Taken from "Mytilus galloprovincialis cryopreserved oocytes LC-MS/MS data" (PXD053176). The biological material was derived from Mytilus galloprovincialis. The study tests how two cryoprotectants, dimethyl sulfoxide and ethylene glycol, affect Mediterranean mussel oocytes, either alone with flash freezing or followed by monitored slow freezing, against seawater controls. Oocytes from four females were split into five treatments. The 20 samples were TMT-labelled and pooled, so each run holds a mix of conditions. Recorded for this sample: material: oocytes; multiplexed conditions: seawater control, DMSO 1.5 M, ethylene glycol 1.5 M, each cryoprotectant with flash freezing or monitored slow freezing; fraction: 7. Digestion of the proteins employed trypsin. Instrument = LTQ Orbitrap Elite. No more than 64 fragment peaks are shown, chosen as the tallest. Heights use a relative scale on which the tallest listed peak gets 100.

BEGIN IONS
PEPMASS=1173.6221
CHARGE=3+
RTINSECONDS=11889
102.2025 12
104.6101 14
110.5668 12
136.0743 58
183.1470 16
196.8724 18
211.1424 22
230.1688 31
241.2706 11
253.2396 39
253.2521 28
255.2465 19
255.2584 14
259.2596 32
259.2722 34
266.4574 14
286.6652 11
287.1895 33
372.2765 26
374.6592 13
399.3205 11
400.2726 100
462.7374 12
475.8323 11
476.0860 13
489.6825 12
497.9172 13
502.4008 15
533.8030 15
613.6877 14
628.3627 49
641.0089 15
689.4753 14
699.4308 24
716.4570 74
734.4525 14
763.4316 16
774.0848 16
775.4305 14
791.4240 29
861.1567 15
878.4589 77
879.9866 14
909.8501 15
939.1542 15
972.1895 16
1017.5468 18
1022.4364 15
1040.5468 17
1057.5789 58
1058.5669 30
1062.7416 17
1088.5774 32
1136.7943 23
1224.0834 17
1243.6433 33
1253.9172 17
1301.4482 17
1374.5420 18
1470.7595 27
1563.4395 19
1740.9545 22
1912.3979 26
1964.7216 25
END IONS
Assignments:
y4 716.46
y7 +PED 1057.58
y8 +W 1243.64
b1 +[TMT6plex]-G 287.19
b2 +I 400.27
b4 +PM 628.36
b5 +Y 791.42
b6 +S 878.46
y4-NH3 699.43
y7-NH3 1040.55
a2 372.28
a5 763.43
Y immonium 136.07
whole tag 230.17
Possible peptides: {"[TMT6plex]-GIPMYSPLYAASEGLLGVNIWPEDK[TMT6plex]PSR": "90%"}
Modified residues: a TMT 6/10/11-plex tag on the N-terminus and a TMT 6/10/11-plex tag on K25; Elemental formula: C156[13C]8H254N36[15N]2O45S; Backbone bonds with an ion: 8 of 27; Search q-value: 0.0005